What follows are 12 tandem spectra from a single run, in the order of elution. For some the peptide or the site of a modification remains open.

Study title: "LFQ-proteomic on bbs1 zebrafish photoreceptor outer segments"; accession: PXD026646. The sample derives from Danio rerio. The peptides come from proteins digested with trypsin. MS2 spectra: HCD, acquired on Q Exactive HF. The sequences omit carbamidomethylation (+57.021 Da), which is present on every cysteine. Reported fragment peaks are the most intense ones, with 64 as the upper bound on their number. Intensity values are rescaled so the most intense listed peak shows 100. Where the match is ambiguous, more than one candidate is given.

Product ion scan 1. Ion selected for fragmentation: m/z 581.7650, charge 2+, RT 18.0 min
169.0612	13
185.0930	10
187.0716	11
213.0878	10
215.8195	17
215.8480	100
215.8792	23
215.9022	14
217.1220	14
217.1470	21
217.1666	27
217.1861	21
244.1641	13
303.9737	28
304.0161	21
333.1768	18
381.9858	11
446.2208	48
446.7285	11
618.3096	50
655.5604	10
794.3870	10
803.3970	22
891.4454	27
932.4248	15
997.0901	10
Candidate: ETEGQGDLGEK
Match probability: 90%
Competing matches: none found
Mods: none
Protein: Kinesin light chain (klc1a, A0A8M2B3J0)
Labelled peaks: b2-H2O at 213.0878, y3 at 333.1768, y6 at 618.3096, y8 at 803.3970, y9 at 932.4248

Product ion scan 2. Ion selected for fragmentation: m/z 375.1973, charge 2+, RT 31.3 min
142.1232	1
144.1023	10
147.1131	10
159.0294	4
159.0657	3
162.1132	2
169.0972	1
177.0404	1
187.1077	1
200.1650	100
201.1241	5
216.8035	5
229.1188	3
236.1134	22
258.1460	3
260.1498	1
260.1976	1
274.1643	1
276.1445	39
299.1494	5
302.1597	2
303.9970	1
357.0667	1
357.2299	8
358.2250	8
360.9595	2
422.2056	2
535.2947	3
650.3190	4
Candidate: VDISGMK
Match probability: 90%
Competing matches: none found
Mods: none
Protein: Large ribosomal subunit protein eL6 (rpl6, Q567N5)
Labelled peaks: y1 at 147.1131, a2 at 187.1077, y4 at 422.2056, y5 at 535.2947, y6 at 650.3190

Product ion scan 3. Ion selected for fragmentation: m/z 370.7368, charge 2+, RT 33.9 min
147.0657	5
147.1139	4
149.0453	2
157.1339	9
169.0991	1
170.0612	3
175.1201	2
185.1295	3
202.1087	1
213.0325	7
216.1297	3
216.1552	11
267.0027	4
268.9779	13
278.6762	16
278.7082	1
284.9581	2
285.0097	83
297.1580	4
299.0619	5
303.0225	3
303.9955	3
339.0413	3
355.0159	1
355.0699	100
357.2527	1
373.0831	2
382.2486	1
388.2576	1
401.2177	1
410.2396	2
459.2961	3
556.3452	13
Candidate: ALPAQLK
Match probability: 95%
Competing matches: none found
Mods: none
Labelled peaks: y1 at 147.1139, a2 at 157.1339, b2 at 185.1295, y5²⁺ at 278.6762, y3 at 388.2576, y4 at 459.2961, y5 at 556.3452

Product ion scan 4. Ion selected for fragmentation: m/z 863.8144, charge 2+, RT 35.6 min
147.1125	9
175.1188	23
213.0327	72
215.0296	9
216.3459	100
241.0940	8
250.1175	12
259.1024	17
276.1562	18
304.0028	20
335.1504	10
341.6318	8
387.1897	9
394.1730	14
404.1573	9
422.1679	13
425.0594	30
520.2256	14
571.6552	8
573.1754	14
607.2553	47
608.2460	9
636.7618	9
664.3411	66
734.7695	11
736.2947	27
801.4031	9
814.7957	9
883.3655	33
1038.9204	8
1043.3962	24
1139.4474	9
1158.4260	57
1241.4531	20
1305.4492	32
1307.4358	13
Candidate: GSNYM(ox)DCFESDEEK
Match probability: 99%
Competing matches: none found
Mods: oxidation on M5
Protein: Retinoid isomerohydrolase (rpe65a, Q6PBW5)
Labelled peaks: y1 at 147.1125, b3-H2O at 241.0940, b3 at 259.1024, y2 at 276.1562, y3-H2O at 387.1897, a4 at 394.1730, b4-H2O at 404.1573, b4 at 422.1679, y4 at 520.2256, y5 at 607.2553, y11²⁺ at 734.7695, y6 at 736.2947, y7 at 883.3655, y8 at 1043.3962, y9 at 1158.4260, y10-CH4SO at 1241.4531, y10 at 1305.4492

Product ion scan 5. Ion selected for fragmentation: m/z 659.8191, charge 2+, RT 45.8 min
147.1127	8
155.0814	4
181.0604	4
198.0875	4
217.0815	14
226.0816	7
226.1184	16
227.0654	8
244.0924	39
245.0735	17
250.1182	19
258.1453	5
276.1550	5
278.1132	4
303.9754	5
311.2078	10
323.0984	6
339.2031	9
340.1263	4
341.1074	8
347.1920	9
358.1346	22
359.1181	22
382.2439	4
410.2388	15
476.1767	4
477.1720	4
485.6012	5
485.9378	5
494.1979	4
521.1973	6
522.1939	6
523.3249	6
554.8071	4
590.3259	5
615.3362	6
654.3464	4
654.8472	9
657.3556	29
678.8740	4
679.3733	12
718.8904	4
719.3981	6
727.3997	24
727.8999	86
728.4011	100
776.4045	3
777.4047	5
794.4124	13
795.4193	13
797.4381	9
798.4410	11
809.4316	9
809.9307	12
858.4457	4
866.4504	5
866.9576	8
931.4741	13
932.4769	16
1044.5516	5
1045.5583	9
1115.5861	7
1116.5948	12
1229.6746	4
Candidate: HGDSTTLDTMLK
Match probability: 60%
Competing matches: WAEHGLTFTEK (confidence 5%); none of these (confidence 35%)
The evidence is split between these peptides.
Labelled peaks (first sequence): y1 at 147.1127
Likely interfering peptide: DQNYPGAIAIHHPNVAEK (3+, m/z 658.66): b2 at 244.0924, y2 at 276.1550, y3 at 347.1920, b3 at 358.1346, b4 at 521.1973, y6 at 657.3556, y7 at 794.4124, y8 at 931.4741, y9 at 1044.5516

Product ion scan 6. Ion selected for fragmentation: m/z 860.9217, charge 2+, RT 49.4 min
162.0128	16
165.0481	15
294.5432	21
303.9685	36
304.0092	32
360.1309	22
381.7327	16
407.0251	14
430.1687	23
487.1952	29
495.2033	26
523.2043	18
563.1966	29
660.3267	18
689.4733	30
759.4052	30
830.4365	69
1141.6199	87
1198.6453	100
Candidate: MGGNYGPTIAVQNEAAK
Match probability: 90%
Competing matches: none found
Mods: none
Protein: Branched-chain-amino-acid aminotransferase, mitochondrial isoform X1 (bcat2, A0AC58ILX1)
Labelled peaks: b4 at 360.1309, a5 at 495.2033, b5 at 523.2043, b6-NH3 at 563.1966, y6 at 660.3267, y7 at 759.4052, y8 at 830.4365, y11 at 1141.6199, y12 at 1198.6453

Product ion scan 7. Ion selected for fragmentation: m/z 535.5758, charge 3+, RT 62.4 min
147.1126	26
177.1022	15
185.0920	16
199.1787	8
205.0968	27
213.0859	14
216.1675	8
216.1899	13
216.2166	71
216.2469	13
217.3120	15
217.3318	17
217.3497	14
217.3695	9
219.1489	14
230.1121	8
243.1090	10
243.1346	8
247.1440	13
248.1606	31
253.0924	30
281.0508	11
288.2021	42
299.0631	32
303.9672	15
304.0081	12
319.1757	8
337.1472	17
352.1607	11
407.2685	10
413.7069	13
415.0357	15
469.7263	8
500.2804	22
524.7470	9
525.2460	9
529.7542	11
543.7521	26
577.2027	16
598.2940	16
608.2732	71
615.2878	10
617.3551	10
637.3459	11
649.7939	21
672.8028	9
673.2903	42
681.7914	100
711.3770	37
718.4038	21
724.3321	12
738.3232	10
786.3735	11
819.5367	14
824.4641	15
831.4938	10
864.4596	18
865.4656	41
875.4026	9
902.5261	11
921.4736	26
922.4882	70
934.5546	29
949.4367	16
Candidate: DPYYQWDHPDLR
Match probability: 90%
Competing matches: none found
Mods: none
Protein: NADH dehydrogenase [ubiquinone] 1 beta subcomplex subunit 8, mitochondrial (ndufb8, Q6P5L5)
Labelled peaks: a2 at 185.0920, b2 at 213.0859, y2 at 288.2021, y5²⁺ at 319.1757, y7²⁺ at 469.7263, y4 at 500.2804, y8-H2O²⁺ at 524.7470, y8-NH3²⁺ at 525.2460, y9²⁺ at 615.2878, y5 at 637.3459
Likely interfering peptide: HDVVFLITK (2+, m/z 536.31): y1 at 147.1126, y2 at 248.1606, b2 at 253.0924, b3 at 352.1607, b5 at 598.2940, b6 at 711.3770, y7 at 819.5367, b7 at 824.4641, y8 at 934.5546

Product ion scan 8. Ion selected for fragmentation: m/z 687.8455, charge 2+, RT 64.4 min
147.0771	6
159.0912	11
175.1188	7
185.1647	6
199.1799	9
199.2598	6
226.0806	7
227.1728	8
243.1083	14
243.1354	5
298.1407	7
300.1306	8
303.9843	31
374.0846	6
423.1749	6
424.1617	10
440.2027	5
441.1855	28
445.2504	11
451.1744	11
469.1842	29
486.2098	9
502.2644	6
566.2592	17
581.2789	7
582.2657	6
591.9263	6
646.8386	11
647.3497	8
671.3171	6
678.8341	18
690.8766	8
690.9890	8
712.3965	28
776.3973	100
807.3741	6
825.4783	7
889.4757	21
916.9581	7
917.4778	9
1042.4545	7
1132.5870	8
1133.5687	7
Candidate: QNGWLPISAM(ox)NK
Match probability: 90%
Competing matches: none found
Mods: oxidation on M10
Protein: NADH dehydrogenase [ubiquinone] flavoprotein 2, mitochondrial (ndufv2, Q6PBX8)
Labelled peaks: immonium W at 159.0912, b2-NH3 at 226.0806, b2 at 243.1083, b3 at 300.1306, y8²⁺ at 445.2504, b4-NH3 at 469.1842, b4 at 486.2098, y5-CH4SO at 502.2644, y5 at 566.2592, b5-H2O at 581.2789, b5-NH3 at 582.2657, precursor-H2O²⁺ at 678.8341, y7-CH4SO at 712.3965, y7 at 776.3973, y8-CH4SO at 825.4783, y8 at 889.4757, y10 at 1132.5870

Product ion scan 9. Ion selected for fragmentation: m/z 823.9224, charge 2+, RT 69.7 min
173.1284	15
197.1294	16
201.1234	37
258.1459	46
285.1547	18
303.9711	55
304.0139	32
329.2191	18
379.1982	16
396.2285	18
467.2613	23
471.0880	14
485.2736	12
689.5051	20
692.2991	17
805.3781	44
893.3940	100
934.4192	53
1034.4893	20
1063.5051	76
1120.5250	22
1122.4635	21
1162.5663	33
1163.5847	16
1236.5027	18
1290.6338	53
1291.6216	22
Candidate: SLGVGAVGLPDQYADGK
Match probability: 90%
Competing matches: none found
Mods: none
Protein: Glycine N-methyltransferase (gnmt, Q6P607)
Labelled peaks: a2 at 173.1284, b2 at 201.1234, b3 at 258.1459, int(GVGA) at 285.1547, b5-H2O at 396.2285, b6-H2O at 467.2613, b6 at 485.2736, y8 at 893.3940, y10 at 1063.5051, y11 at 1162.5663, y13 at 1290.6338

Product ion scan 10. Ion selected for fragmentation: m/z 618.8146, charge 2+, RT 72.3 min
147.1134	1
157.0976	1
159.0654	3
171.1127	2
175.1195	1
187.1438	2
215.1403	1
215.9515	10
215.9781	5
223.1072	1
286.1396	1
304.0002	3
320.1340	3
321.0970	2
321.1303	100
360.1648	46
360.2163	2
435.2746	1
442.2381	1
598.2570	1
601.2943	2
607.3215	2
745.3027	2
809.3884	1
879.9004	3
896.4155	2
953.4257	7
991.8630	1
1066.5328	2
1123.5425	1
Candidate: LGLGSSDGDLFR
Match probability: 90%
Competing matches: none found
Mods: none
Protein: Dehydrogenase/reductase (SDR family) member 13-like 1 (dhrs13l1, Q6P001)
Labelled peaks: b2 at 171.1127, y1 at 175.1195, y3 at 435.2746, y5 at 607.3215, y7 at 809.3884, y8 at 896.4155, y9 at 953.4257, y10 at 1066.5328, y11 at 1123.5425

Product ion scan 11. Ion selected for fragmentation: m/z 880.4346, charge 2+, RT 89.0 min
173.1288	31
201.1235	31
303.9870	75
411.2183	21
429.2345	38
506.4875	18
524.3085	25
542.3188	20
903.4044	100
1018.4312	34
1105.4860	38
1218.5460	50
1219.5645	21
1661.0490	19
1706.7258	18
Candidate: SLLDIISDPDAGTAEDK
Match probability: 90%
Competing matches: none found
Mods: none
Protein: Sec1 family domain-containing protein 1 (scfd1, A0A8M1PC92)
Labelled peaks: a2 at 173.1288, b2 at 201.1235, b4 at 429.2345, b5-H2O at 524.3085, b5 at 542.3188, y9 at 903.4044, y10 at 1018.4312, y12 at 1218.5460

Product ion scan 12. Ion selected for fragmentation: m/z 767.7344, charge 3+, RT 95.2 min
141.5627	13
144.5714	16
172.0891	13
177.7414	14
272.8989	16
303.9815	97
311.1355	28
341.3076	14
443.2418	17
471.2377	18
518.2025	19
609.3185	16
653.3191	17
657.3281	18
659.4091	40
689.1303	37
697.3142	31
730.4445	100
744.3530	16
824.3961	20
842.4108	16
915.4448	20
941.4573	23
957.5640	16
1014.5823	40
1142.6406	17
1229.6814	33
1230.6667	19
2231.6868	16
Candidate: EQASQLGGAVMSGAGNIAAATGLVK
Match probability: 90%
Competing matches: none found
Mods: none
Protein: Beta-synuclein (sncb, Q7SX92)
Labelled peaks: b3-H2O at 311.1355, b6 at 657.3281, y7 at 659.4091, b7-NH3 at 697.3142, y8 at 730.4445, b9-H2O at 824.3961, b9 at 842.4108, b10 at 941.4573, y10 at 957.5640, y11 at 1014.5823, y13 at 1142.6406, y14 at 1229.6814